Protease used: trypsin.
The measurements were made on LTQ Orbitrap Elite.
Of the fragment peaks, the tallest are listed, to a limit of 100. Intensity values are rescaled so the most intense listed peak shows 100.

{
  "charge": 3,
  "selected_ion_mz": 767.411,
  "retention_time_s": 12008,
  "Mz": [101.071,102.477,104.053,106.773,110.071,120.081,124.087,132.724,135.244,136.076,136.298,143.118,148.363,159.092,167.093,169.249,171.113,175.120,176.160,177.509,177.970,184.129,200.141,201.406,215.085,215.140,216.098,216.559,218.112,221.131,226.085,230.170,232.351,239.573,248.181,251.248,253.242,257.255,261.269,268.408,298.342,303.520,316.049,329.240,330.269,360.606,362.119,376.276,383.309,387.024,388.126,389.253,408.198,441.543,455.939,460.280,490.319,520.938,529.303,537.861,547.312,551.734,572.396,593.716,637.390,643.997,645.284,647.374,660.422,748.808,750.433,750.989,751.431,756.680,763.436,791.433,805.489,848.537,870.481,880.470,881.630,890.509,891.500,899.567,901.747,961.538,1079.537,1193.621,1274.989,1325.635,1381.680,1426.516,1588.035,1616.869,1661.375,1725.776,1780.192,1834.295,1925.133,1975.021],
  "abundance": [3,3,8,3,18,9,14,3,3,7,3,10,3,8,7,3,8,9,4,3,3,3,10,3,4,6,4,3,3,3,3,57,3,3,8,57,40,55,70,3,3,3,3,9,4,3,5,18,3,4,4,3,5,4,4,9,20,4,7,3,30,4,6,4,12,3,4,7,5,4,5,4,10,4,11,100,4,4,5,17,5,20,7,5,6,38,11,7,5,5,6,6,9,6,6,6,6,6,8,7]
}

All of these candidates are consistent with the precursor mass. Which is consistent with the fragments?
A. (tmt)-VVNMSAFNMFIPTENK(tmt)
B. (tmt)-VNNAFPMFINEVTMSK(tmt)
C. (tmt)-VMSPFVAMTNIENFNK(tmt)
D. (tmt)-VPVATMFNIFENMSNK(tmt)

C; (tmt)-VMSPFVAMTNIENFNK(tmt). The counts of b and y ions that match are 3 for A, 2 for B, 12 for C and 3 for D.

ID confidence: 99%
Fragment ions:
mz,ion
791.433,b5
230.170,whole tag
961.538,b7
547.312,b3
890.509,b6
490.319,y2
376.276,y1
880.470,y5
637.390,y3
763.436,a5
751.431,y4
120.081,Imm-F
460.280,b2
329.240,b1
104.053,Imm-M
1193.621,b9
529.303,b3-H2O